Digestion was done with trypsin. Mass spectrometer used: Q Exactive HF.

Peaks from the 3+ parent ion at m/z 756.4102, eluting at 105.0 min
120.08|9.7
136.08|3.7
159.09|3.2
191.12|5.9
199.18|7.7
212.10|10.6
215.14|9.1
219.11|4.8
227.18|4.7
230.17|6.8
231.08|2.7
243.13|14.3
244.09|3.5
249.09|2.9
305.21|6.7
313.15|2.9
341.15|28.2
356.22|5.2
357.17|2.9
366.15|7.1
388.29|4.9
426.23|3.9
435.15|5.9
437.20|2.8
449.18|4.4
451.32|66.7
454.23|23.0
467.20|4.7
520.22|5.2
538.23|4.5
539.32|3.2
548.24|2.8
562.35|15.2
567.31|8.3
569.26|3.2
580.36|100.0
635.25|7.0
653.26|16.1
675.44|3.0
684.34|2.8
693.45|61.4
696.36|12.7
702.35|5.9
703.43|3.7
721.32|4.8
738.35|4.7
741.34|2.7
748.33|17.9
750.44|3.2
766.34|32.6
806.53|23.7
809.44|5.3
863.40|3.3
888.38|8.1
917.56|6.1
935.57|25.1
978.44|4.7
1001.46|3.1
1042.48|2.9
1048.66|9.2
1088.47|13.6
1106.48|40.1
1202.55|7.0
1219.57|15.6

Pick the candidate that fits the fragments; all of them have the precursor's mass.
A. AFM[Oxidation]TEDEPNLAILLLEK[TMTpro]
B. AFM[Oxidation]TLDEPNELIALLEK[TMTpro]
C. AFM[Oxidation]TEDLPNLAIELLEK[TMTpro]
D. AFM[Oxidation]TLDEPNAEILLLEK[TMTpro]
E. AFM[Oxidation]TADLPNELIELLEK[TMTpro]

Choice E (AFM[Oxidation]TADLPNELIELLEK[TMTpro]). Matched fragment ions of the b and y series: 7 for A, 7 for B, 10 for C, 8 for D and 15 for E.

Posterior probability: 99%
Matched peaks: 120.08 imm(F), 191.12 a2, 199.18 internal LI-CO, 212.10 internal PN, 215.14 internal EL-CO, 219.11 b2, 227.18 internal LI, 231.08 internal M[Oxidation]T-H2O, 243.13 internal EL, 244.09 internal NE, 249.09 internal M[Oxidation]T, 305.21 tag ion, 341.15 internal PNE, 356.22 internal ELI, 357.17 internal NEL, 366.15 b3, 435.15 internal M[Oxidation]TAD, 449.18 b4-H2O, 451.32 y1, 454.23 internal LPNE, 467.20 b4, 520.22 b5-H2O, 538.23 b5, 562.35 y2-H2O, 567.31 internal PNELI, 580.36 y2, 635.25 b6-H2O, 653.26 b6, 675.44 y3-H2O, 693.45 y3, 696.36 internal PNELIE, 702.35 b7-CH4SO, 738.35 a7, 748.33 b7-H2O, 766.34 b7, 806.53 y4, 863.40 b8, 917.56 y5-H2O, 935.57 y5, 1042.48 b10-CH4SO, 1048.66 y6, 1088.47 b10-H2O, 1106.48 b10, 1219.57 b11